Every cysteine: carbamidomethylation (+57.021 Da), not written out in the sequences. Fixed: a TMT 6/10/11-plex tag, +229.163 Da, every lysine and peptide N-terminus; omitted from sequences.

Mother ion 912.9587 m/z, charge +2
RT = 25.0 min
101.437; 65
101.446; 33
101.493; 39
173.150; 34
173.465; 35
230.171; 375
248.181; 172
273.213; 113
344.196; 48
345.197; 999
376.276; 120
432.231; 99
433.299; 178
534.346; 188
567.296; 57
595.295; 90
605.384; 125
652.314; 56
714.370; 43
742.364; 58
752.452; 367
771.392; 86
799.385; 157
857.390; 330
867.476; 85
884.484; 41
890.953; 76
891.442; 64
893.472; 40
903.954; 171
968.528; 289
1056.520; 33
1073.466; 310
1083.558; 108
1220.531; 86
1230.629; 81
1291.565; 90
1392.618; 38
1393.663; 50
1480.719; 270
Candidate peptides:
1) N[Deamidated]SYFDTDFATGK [very strong]
PTMs: deamidation on N1; Share of listed intensity explained: 80%; Cleavages seen: 11 of 11; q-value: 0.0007; Source protein: Pherophorin domain-containing protein (CHLRE_09g409901v5, A0A2K3DFJ2); Protein's organism: Chlamydomonas reinhardtii; Observed mass: 1823.903 Da; Residues whose order the peaks leave open: none
Peak annotations: 230.17: cleaved tag, 345.20: b1, 376.28: y1, 432.23: b2, 433.30: y2, 534.35: y3, 567.30: a3, 595.30: b3, 605.38: y4, 714.37: a4, 742.36: b4, 752.45: y5, 857.39: b5, 867.48: y6, 903.95: p-H2O(2+), 968.53: y7, 1073.47: b7, 1083.56: y8, 1220.53: b8, 1230.63: y9, 1291.57: b9, 1392.62: b10, 1480.72: y11

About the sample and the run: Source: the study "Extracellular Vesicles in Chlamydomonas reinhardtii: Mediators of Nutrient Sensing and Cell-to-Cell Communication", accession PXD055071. The sample originates from Chlamydomonas reinhardtii. Conditions of this sample: material: extracellular vesicles from culture medium. Protease: trypsin. Which instrument and fragmentation? Orbitrap Fusion and HCD.